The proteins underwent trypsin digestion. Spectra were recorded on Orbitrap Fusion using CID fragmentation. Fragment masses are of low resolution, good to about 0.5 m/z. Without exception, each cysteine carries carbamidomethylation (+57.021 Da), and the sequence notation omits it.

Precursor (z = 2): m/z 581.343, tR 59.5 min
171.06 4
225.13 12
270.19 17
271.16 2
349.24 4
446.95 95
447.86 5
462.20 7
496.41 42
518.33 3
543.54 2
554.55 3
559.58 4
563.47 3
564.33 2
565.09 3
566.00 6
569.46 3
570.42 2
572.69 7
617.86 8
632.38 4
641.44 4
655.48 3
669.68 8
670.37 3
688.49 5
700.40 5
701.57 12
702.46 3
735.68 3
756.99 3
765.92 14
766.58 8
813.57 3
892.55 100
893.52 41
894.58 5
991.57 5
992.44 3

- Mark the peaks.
  m/z 171.06: b2+
m/z 270.19: b3+
m/z 446.95: y8++
m/z 462.20: y4+
m/z 496.41: y9++
m/z 569.46: b6-H2O+
m/z 632.38: y6+
m/z 700.40: b7+
m/z 813.57: b8+
m/z 892.55: y8+
m/z 893.52: y8+ 13C
m/z 991.57: y9+
m/z 992.44: y9+ 13C

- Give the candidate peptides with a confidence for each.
  VAVPYGLLSSR (confidence 0.99)

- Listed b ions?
  b2, b3, b7 and b8.

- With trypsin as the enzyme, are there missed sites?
  Zero.

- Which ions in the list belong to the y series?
  y4, y6, y8 and y9.

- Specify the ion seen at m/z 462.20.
  The peak at m/z 462.20 is y4+: the last 4 residues (LSSR), charge 1+.